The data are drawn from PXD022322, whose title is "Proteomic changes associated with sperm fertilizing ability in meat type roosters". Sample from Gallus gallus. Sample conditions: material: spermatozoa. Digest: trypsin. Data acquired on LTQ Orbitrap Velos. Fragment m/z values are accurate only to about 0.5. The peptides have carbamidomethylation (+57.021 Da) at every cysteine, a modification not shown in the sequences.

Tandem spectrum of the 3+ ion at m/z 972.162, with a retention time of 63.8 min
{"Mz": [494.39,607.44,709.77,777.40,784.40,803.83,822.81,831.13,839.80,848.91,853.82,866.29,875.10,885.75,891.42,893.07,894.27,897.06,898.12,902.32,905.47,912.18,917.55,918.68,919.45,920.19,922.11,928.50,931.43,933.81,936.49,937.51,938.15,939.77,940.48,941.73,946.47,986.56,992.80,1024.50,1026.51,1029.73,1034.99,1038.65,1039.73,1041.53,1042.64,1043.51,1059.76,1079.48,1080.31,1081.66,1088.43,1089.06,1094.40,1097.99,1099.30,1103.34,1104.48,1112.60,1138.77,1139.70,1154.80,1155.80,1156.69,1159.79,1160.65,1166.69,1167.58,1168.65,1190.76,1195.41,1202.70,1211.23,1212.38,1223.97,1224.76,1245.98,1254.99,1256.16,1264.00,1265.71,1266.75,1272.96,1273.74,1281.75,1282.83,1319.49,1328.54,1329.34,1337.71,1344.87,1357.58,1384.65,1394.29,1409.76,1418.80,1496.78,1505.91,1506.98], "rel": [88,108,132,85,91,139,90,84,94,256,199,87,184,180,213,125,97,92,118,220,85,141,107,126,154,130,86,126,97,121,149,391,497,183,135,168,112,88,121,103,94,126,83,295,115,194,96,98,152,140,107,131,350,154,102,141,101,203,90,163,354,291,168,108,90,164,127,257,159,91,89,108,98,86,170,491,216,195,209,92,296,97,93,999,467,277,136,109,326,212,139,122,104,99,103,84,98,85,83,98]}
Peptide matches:
- KIEPELESDAPVTSHDSSTNGLISFIK (99%)
Modified residues: none
Calculated monoisotopic mass: 2913.4607 Da
Share of listed intensity explained: 39%
Cleavages seen: 20 of 26
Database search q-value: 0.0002
Precursor neutral mass: 2913.464 Da
Fragment ions:
y24²⁺ 1272.96
y23²⁺ 1223.97
y18²⁺ 937.51
b25²⁺ 1328.54
y20²⁺ 1038.65
y12 1281.75
y11 1166.69
y17²⁺ 902.32
y8 891.42
y21²⁺ 1103.34
b9 1041.53
b16²⁺ 875.10
b22²⁺ 1154.80
y22²⁺ 1159.79
b10 1112.60
y11 13C 1167.58
b21²⁺ 1097.99
y10 1079.48
y15²⁺ 803.83
y12 13C 1282.83
b17²⁺ 918.68
y9 992.80
y5 607.44
y10 13C 1080.31
y13 1418.80
b9 13C 1042.64
y4 494.39
b23²⁺ 1211.23
y7 777.40
b14 1496.78
b13 1409.76
y14 1505.91